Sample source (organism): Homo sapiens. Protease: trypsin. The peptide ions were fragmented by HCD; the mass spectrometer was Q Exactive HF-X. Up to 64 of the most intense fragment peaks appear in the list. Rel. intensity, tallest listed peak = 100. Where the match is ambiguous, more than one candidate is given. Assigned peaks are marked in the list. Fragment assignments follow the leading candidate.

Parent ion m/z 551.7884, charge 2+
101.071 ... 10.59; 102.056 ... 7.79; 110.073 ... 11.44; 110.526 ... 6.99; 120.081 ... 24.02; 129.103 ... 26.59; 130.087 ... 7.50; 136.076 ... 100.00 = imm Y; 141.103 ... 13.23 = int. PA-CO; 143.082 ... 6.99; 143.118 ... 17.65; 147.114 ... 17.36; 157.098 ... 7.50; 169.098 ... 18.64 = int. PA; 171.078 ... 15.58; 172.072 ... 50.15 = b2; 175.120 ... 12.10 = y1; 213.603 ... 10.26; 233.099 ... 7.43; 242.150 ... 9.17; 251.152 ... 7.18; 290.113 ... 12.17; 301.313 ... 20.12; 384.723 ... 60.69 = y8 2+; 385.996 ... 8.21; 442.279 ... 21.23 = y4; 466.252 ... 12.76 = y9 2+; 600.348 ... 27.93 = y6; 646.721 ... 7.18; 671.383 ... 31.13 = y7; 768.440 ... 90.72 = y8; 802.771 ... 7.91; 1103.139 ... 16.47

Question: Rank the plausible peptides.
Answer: GNYPAGTPGLR
Chance of being right: 99%

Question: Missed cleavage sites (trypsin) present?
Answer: Missed sites: 0.